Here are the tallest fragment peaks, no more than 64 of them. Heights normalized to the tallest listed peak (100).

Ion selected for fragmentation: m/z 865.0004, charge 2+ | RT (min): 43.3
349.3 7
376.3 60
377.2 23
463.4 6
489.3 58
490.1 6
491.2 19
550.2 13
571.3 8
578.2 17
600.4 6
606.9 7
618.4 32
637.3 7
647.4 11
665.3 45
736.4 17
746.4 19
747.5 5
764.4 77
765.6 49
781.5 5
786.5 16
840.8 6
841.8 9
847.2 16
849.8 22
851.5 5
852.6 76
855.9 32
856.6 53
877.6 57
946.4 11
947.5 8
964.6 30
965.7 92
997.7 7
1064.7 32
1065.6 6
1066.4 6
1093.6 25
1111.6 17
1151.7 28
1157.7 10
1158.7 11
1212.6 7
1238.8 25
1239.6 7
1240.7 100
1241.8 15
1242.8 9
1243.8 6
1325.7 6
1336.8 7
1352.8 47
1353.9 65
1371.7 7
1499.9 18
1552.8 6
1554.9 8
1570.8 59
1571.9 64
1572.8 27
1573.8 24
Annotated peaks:
b9 1240.7
y6 965.7
b5 764.4
y5 852.6
b10 1353.9
y1 376.3
y2 489.3
b6 877.6
y10 1352.8
b4 665.3
precursor-H2O^2+ 855.9
y7 1064.7
y3 618.4
b7 964.6
y8 1151.7
b8-H2O 1093.6
y9 1238.8
b5-H2O 746.4
b2 491.2
b3 578.2
b8 1111.6
b9 13C 1241.8
b4-H2O 647.4
a1 349.3
y9 13C 1239.6
a9 1212.6
b10-NH3 1336.8
a4 637.3
y3-H2O 600.4
a2 463.4
a10 1325.7
y7 13C 1065.6
y2 13C 490.1
Candidate: (tmt)-FNSSVLSFEIK(tmt)
Confidence in the match: 99%
Mods: a TMT 6/10/11-plex tag on the N-terminus and a TMT 6/10/11-plex tag on K11; Molecular formula: C75[13C]8H131N15[15N]2O22; Share of listed intensity explained: 66%; Backbone bonds with an ion: 10 of 10; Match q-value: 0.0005; Taxon: Homo sapiens; Observed mass: 1727.986 Da

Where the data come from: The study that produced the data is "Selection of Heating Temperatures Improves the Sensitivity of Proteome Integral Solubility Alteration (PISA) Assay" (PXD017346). The sample was taken from Homo sapiens. The peptides come from proteins digested with trypsin. Peptides were fragmented with CID and the spectra were recorded on Orbitrap Fusion. Fragments were measured at unit resolution, so match them within 0.5 m/z.